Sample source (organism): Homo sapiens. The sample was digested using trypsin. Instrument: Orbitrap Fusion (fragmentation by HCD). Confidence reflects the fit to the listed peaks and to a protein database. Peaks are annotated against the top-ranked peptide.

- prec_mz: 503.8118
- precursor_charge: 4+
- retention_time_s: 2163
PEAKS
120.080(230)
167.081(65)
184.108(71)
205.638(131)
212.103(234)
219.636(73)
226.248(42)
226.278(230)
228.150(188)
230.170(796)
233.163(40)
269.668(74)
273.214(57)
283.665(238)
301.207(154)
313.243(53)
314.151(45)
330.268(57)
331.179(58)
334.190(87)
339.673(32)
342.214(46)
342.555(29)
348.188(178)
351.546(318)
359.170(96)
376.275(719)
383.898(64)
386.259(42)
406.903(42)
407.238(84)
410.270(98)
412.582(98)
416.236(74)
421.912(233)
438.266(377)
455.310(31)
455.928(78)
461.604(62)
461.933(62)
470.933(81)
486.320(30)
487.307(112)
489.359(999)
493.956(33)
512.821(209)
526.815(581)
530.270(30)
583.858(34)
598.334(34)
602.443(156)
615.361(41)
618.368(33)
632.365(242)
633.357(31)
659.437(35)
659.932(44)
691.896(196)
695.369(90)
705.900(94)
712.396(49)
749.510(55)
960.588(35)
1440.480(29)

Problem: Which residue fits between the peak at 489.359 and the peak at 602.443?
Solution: The spacing of 113.084 matches leucine or isoleucine (L/I), whose residue mass is 113.084.

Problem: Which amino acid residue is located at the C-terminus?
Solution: Residue: lysine (K).

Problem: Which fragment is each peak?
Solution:
- 376.275: y1 +K[TMT6plex]
- 489.359: y2 +I
- 602.443: y3 +I
- 749.510: y4 +F
- 659.437: y7++ +K[TMT6plex]PN
- 301.207: b1 +[TMT6plex]-A
- 438.266: b2 +H
- 219.636: b2++
- 283.665: b3++ +Q
- 695.369: b4 +E
- 348.188: b4++
- 526.815: b5++ +K[TMT6plex]
- 351.546: b5+++
- 383.898: b6+++ +P
- 632.365: b7++ +N
- 421.912: b7+++
- 705.900: b8++ +F
- 470.933: b8+++
- 339.673: b4-NH3++
- 273.214: a1
- 410.270: a2
- 184.108: int. PN-CO
- 212.103: int. PN
- 359.170: int. PNF
- 487.307: int. EK[TMT6plex]
- 615.361: int. QEK[TMT6plex]
- 120.080: immonium F
- 230.170: tag ion

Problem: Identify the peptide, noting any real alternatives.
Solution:
1. [TMT6plex]-AHQEK[TMT6plex]PNFIIK[TMT6plex] | 0.99

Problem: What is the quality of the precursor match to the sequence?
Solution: The calculated value is m/z 503.8120, and the resulting error is -0.3 ppm.

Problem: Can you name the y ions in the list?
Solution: y1, y2, y3, y4 and y7.

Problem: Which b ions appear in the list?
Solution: b1, b2, b3, b4, b5, b6, b7 and b8.